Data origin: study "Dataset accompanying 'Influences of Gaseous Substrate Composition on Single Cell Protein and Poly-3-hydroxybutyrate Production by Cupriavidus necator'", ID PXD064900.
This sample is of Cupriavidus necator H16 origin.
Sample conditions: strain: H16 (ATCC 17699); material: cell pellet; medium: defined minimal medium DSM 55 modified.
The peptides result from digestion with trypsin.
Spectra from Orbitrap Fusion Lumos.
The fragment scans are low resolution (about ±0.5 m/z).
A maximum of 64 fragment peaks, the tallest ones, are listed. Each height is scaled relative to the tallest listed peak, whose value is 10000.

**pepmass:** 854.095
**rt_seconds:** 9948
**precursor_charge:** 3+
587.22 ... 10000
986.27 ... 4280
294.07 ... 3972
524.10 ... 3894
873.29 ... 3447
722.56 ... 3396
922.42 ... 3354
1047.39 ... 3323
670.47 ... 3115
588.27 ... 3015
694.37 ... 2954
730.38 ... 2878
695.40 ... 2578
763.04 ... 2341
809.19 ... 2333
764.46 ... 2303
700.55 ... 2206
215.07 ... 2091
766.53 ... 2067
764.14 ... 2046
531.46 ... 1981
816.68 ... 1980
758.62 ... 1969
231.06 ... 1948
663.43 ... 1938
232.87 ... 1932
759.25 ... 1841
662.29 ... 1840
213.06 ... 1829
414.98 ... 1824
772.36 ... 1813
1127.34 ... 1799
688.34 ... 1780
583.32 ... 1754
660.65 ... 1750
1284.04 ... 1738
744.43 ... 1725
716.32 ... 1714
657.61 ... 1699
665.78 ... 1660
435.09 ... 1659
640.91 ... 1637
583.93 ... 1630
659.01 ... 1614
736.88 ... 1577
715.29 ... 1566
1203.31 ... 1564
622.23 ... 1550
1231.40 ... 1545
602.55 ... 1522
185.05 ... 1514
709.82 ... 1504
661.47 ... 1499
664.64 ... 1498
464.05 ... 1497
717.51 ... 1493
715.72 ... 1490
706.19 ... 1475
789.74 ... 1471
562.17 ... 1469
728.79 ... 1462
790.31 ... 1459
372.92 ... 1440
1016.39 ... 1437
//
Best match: LVGDTPFAVM[+15.9949]LADDLIDGNPPVM[+15.9949]K
Chance of being right: 90%
Other contenders: -
Calculated monoisotopic mass: 2559.2601 Da | Intensity explained: 30% | Neutral mass: 2559.263 Da | Stretches of unproven order: L1-V2, G3-P6, A8-M10, L11-A12, D13-L15, D17-N19, P20-V22, M23-K24
Peaks accounted for: a2 = 185.05 | b2 = 213.06 | y2 = 294.07 | b6 = 583.32 | y5 = 587.22 | y5 13C = 588.27 | y12++ = 665.78 | b14-H2O++ = 722.56 | b7 = 730.38 | y8 = 873.29 | y9 = 986.27 | b10 = 1047.39